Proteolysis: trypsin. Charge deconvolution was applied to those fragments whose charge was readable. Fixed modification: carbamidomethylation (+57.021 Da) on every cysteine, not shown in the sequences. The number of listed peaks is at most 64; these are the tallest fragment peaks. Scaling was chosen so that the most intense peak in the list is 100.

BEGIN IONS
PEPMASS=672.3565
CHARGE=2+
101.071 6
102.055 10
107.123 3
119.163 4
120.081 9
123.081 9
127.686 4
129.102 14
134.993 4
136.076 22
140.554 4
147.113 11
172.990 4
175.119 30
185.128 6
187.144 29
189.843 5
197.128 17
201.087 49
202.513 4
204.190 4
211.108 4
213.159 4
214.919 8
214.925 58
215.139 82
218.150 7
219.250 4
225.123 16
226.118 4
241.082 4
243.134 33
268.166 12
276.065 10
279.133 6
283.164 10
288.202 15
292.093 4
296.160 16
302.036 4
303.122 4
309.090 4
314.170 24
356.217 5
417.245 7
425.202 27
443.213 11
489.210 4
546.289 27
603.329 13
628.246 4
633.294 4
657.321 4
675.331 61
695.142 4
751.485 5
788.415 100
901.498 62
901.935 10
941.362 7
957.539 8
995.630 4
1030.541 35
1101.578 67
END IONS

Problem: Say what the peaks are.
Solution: y6 788.415; a2 215.139; y9 1101.578; y7 901.498; y5 675.331; AE internal 201.087; y8 1030.541; b2 243.134; y1 175.119; b4-H2O 425.202; y4 546.289; b3 314.170; b3-H2O 296.160; b2-H2O 225.123; y2 288.202; b4 443.213; a1 102.055; y3 417.245; LA internal 185.128; ELL internal 356.217; y5-H2O 657.321

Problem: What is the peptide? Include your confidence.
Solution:
1. ELAELLEEELR (0.99)